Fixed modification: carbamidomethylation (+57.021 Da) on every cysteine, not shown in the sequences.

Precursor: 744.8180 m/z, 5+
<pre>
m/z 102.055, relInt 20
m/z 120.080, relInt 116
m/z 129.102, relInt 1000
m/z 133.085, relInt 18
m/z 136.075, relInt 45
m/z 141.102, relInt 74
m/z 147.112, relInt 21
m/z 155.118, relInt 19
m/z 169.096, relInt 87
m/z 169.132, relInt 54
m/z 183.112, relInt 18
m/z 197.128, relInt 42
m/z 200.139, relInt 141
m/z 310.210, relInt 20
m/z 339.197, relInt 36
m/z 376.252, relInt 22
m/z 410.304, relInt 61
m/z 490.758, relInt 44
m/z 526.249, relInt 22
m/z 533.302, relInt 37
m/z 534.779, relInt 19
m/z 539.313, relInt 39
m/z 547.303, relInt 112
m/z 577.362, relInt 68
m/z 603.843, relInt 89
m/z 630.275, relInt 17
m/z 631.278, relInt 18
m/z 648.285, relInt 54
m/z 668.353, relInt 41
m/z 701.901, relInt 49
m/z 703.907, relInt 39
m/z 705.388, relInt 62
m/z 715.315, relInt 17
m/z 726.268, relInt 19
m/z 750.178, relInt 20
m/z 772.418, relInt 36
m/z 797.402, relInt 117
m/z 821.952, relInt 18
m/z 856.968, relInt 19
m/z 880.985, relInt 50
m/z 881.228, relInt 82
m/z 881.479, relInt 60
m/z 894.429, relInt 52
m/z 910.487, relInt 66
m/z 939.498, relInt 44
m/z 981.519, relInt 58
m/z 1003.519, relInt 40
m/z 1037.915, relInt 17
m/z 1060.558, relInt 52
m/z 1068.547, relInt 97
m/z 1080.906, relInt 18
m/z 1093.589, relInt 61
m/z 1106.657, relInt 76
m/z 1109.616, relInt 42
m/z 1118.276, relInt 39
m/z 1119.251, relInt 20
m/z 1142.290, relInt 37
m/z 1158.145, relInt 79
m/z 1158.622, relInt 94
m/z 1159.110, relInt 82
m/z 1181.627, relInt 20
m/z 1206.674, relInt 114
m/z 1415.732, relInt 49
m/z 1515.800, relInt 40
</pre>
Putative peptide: AKPALEDLRQGLLPVLESFKVSFLSALEEYTKK
Match confidence: 99%
Other contenders: nothing close
PTMs: none | Backbone bonds with an ion: 15 of 32 | Protein match: Apolipoprotein A-I (APOA1, P02647) | Measured neutral mass: 3719.054 Da | Order not shown by the fragments: A1-K2, P3-A4, L5-L13, P14-L16, E17-F19, K20-V21, S22-F23, T31-K32
Peak annotations: 147.11 y1 +K | 376.25 y3 +TK | 539.31 y4 +Y | 668.35 y5 +E | 797.40 y6 +E | 910.49 y7 +L | 981.52 y8 +A | 1068.55 y9 +S | 534.78 y9(2+) | 1181.63 y10 +L | 1415.73 y12 +SF | 821.95 y14(2+) +KV | 1003.52 y17(2+) +ESF | 772.42 y20(3+) +PVL | 1118.28 y29(3+) | 200.14 b2 +AK | 129.10 y1-H2O | 183.11 b2-NH3 | 310.21 LPV internal | 526.25 PALED internal | 102.06 imm E | 120.08 imm F | 136.08 imm Y

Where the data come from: Organism(s): Homo sapiens. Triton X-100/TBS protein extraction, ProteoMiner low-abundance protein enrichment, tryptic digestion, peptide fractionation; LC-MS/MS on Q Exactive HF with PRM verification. Sample details: material: liver tissue; method: LC-MS/MS, Q Exactive HF. Digestion was done with trypsin. Method used for fragmentation: HCD.